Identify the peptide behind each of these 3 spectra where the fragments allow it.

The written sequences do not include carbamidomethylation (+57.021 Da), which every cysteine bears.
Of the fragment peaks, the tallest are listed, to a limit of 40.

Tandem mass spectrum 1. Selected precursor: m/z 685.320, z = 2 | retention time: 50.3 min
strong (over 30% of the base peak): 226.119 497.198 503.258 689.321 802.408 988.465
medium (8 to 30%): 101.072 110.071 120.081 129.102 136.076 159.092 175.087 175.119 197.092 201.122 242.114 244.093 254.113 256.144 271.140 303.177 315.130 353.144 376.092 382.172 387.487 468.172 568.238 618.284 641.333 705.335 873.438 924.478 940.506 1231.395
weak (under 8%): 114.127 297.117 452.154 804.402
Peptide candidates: no reliable match

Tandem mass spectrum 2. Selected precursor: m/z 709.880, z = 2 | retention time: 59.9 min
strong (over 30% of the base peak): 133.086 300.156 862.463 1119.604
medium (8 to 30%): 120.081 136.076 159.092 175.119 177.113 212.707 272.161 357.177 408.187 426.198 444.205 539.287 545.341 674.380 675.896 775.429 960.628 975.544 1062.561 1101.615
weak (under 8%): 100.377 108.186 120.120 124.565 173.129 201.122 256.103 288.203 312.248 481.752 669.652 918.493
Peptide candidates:
#1 [+27.9949]-TGIGSISTETGVLR 85%
Explained intensity: 63%
Cleavages seen: 9 of 13
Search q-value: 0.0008
Explained peaks:
y8 862.463
y11 1119.604
b3 300.156
b4 357.177
a3 272.161
y7 775.429
b5-H2O 426.198
y9 975.544
y5 545.341
y6 674.380
y1 175.119
b6-H2O 539.287
b5 444.205
int(SI) 201.122
y2 288.203
int(SI-CO) 173.129

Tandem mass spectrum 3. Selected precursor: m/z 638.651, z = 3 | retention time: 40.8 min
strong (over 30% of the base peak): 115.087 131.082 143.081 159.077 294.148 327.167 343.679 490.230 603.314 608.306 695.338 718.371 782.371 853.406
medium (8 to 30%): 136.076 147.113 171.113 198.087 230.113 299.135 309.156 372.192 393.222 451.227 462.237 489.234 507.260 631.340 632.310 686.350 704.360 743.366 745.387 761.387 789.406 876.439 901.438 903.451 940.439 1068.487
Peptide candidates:
#1 IKSLGM[+15.9949]GSFYAVGQGSAQP 60%
Explained peaks:
b7-NH3++ 343.679
b7-NH3 686.350
Y immonium 136.076
y8 743.366

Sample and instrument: The sample was digested using trypsin.